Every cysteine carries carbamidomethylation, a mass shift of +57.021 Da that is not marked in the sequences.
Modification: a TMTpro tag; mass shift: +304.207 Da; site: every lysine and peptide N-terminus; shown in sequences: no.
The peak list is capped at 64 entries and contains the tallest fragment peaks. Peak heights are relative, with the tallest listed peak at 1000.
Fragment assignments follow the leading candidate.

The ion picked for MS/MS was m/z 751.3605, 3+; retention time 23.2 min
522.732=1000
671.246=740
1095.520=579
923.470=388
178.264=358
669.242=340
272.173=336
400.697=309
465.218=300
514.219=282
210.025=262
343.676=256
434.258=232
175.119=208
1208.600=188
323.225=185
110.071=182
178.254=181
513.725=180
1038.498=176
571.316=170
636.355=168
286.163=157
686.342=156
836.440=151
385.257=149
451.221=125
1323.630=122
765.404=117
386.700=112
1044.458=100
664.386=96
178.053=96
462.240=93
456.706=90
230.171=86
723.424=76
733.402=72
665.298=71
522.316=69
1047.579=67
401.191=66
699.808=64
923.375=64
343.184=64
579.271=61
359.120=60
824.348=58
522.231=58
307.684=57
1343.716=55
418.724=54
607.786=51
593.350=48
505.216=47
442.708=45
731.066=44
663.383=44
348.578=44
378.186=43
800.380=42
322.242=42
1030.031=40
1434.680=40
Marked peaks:
b6++ 522.73
y10 1095.52
y8 923.47
y2 272.17
b4++ 400.70
b5++ 465.22
b6-NH3++ 514.22
b3++ 343.68
b1 434.26
y1 175.12
y11 1208.60
imm(H) 110.07
b6-H2O++ 513.73
y9 1038.50
b2 571.32
y5 636.36
b2++ 286.16
b3 686.34
y7 836.44
y3 385.26
y12 1323.63
y6 765.40
b6 1044.46
y8++ 462.24
b5-NH3++ 456.71
b9++ 665.30
y4 522.32
b10-H2O++ 699.81
b7++ 579.27
internal DNE 359.12
y7++ 418.72
b8++ 607.79
b4 800.38
Proposed peptide: EHDNEDLGDSAENHLPR (prob. 90%)
Chemical formula: C86[13C]7H143N27[15N]2O36
Mass error: +7.6 ppm
Bonds covered: 16 of 16
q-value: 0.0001
Protein: Histidine-rich calcium-binding protein (Hrc, Q9WVE4)
Location: 120-136
Protein's organism: Mus musculus

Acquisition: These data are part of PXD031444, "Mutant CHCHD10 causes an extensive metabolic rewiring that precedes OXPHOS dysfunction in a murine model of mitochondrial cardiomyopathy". organism=Mus musculus. Recorded for this sample: material: heart. Proteins were cut into peptides with trypsin. Mass spectrometer Orbitrap Fusion Lumos, fragmentation HCD.